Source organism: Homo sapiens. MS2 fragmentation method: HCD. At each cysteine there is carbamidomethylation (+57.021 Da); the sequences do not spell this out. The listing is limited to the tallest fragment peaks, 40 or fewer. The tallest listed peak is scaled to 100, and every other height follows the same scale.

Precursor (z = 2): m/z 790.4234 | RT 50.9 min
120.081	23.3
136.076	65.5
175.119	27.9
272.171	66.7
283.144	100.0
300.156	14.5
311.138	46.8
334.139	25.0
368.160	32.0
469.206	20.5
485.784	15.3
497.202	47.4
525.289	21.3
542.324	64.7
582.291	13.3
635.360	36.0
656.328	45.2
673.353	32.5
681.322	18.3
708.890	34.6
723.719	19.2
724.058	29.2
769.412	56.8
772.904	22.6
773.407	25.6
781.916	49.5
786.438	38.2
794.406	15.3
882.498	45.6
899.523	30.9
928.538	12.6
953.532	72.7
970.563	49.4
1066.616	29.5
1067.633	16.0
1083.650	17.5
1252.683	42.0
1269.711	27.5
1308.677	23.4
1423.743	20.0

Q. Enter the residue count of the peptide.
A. Residues: 13.

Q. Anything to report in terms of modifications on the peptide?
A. No, there is none to report.

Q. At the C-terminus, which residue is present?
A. Arginine, written R.

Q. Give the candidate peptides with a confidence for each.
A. YFGEIALLMNRPR, confident, 99%

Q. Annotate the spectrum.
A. immonium F = 120.08, immonium Y = 136.08, y1 = 175.12, y2 = 272.17, a2 = 283.14, internal-GEI = 300.16, b2 = 311.14, internal-FGE = 334.14, b3 = 368.16, a4 = 469.21, y8^2 = 485.78, b4 = 497.20, y4-NH3 = 525.29, y11^2 = 635.36, y5-NH3 = 656.33, y5 = 673.35, b6 = 681.32, y12^2 = 708.89, y6-NH3 = 769.41, p-NH3^2 = 781.92, y6 = 786.44, b7 = 794.41, y7-NH3 = 882.50, y7 = 899.52, y8-NH3 = 953.53, y8 = 970.56, y9-NH3 = 1066.62, y9 = 1083.65, y11-NH3 = 1252.68, y11 = 1269.71, b11 = 1308.68

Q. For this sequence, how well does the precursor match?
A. With a calculated m/z of 790.4243, the error comes to -1.2 ppm.

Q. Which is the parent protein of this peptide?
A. cAMP-dependent protein kinase type I-alpha regulatory subunit (PRKAR1A, P10644), residues 323 to 335.